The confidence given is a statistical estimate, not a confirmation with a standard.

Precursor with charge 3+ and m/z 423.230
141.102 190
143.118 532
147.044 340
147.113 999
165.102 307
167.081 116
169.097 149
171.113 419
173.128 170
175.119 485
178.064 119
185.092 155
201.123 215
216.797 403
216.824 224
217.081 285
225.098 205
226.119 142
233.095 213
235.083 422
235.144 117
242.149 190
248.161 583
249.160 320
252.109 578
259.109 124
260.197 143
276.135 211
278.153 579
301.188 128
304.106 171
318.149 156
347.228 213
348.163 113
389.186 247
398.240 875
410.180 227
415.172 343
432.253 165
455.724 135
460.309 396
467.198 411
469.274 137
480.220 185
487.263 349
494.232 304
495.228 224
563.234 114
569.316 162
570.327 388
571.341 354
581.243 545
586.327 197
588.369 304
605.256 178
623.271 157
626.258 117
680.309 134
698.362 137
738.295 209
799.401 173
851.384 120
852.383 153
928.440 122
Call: HSAGGGNVQIVTK
Assignment confidence: high, 99%
Chemical formula: C53H90N18O18
Calculated monoisotopic mass: 1266.6680 Da
Matched intensity: 26%
Backbone bonds with an ion: 9 of 12
Protein: Microtubule-associated protein (MAP2, A0A3Q1NAK9)
Protein positions: 1725-1737
Neutral mass: 1266.668 Da
Peak identities:
147.113,y1
225.098,b2
248.161,y2
347.228,y3
410.180,b5
460.309,y4
467.198,b6
563.234,b7-H2O
571.341,y5-NH3
581.243,b7
588.369,y5
680.309,b8

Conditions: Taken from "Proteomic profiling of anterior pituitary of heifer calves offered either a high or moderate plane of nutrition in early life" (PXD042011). Sample origin: Bos taurus. Conditions of this sample: material: anterior pituitary; time: 21 weeks of age. The protease here was trypsin. Note that the data were acquired on Q Exactive HF with HCD fragmentation.